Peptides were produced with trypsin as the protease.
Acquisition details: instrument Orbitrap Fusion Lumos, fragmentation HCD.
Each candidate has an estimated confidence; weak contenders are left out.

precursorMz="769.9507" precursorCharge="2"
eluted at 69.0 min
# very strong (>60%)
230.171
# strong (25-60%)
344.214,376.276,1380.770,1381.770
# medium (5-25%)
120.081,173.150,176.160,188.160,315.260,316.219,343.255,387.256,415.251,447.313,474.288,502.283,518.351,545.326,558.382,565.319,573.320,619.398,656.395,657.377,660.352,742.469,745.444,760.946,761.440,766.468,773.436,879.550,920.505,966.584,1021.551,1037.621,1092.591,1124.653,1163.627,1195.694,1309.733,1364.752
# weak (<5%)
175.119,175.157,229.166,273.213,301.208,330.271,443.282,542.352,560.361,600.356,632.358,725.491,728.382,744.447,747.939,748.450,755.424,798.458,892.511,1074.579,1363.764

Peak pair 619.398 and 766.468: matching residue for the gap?
The separation is 147.070, consistent with phenylalanine (F) at residue mass 147.068.

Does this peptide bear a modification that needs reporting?
Yes, this peptide carries a TMT 6/10/11-plex tag on the N-terminus and a TMT 6/10/11-plex tag on K11.

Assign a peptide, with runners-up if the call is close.
1) [+229.1629]-NASASLFTAAK[+229.1629]: 0.99

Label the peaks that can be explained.
* 376.276 = y1 +K[+229.1629]
* 447.313 = y2 +A
* 518.351 = y3 +A
* 619.398 = y4 +T
* 766.468 = y5 +F
* 879.550 = y6 +L
* 966.584 = y7 +S
* 1037.621 = y8 +A
* 1124.653 = y9 +S
* 1195.694 = y10 +A
* 344.214 = b1 +[+229.1629]-N
* 415.251 = b2 +A
* 502.283 = b3 +S
* 573.320 = b4 +A
* 660.352 = b5 +S
* 773.436 = b6 +L
* 920.505 = b7 +F
* 1021.551 = b8 +T
* 1092.591 = b9 +A
* 1163.627 = b10 +A
* 748.450 = y5-H2O
* 755.424 = b6-H2O
* 1074.579 = b9-H2O
* 316.219 = a1
* 387.256 = a2
* 474.288 = a3
* 545.326 = a4
* 632.358 = a5
* 745.444 = a6
* 892.511 = a7
* 760.946 = precursor-H2O 2+
* 761.440 = precursor-NH3 2+
* 120.081 = immonium F
* 230.171 = cleaved tag

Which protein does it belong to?
Succinate dehydrogenase subunit B (Synpcc7942_1533, Q31N06), residues 202 to 212; number of other genes with the same peptide: 1.

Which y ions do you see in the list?
y1, y2, y3, y4, y5, y6, y7, y8, y9 and y10.